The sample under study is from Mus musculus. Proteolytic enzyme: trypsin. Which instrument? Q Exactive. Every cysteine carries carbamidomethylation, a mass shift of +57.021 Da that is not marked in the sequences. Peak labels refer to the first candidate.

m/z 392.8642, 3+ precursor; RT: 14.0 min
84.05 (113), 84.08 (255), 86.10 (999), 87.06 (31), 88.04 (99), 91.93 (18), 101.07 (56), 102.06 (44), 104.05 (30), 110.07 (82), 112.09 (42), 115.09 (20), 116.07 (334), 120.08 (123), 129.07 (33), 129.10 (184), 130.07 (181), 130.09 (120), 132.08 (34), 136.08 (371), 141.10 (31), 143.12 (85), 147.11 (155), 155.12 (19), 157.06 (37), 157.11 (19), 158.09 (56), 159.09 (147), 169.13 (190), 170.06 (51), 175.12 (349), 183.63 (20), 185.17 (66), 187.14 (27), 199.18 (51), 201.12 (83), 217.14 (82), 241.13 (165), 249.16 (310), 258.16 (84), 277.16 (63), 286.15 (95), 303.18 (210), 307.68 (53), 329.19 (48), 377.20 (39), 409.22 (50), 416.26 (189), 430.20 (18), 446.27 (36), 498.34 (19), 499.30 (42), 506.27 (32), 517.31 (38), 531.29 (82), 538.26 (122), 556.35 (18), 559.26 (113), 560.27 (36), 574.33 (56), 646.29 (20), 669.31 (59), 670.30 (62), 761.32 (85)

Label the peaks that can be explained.
175.12 [y(1) +R], 303.18 [y(2) +Q], 416.26 [y(3) +L], 531.29 [y(4) +D], 538.26 [y(8)^2+], 258.16 [b(2) +TR], 559.26 [b(4) +WD], 646.29 [b(5) +S], 761.32 [b(6) +D], 157.11 [y(1)-H2O], 158.09 [y(1)-NH3], 286.15 [y(2)-NH3], 241.13 [b(2)-NH3], 84.05 [Q-NH3 immonium], 86.10 [L/I immonium], 88.04 [D immonium], 101.07 [Q immonium], 112.09 [R-NH3 immonium], 159.09 [W immonium]

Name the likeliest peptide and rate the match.
* TRWDSDLQR, 0.99